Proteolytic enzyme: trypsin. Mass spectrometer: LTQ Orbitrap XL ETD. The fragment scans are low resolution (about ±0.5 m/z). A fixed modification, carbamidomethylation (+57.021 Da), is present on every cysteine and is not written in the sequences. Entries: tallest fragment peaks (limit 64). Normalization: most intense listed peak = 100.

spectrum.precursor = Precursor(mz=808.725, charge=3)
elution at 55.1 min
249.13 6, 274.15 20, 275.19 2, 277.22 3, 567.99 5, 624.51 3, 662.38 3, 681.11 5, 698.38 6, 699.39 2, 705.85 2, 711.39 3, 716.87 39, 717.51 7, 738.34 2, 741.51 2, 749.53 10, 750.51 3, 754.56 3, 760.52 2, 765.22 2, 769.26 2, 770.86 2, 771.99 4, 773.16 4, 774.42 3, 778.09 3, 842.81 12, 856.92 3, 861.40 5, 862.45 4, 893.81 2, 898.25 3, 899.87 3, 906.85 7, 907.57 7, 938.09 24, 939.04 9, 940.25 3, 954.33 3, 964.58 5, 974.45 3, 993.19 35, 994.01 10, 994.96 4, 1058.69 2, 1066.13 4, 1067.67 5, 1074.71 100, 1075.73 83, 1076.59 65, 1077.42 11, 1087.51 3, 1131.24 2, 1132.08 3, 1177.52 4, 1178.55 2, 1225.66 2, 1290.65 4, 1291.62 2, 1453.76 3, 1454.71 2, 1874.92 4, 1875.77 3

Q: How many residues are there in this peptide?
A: Its length is 19 residues.

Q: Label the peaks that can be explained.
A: 274.15 -> y2 | 567.99 -> y9^2 | 624.51 -> y10^2 | 681.11 -> y11^2 | 749.53 -> y12^2 | 842.81 -> y13^2 | 964.58 -> y15^2 | 993.19 -> y16^2 | 1074.71 -> y17^2 | 716.87 -> y17^3 | 1131.24 -> y18^2 | 754.56 -> y18^3 | 277.22 -> b2 | 1177.52 -> b9 | 1290.65 -> b10 | 1453.76 -> b11 | 1178.55 -> b9+i | 1291.62 -> b10+i | 1454.71 -> b11+i

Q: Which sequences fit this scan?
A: YIYGDEWHLLYPAREEDVR, 0.99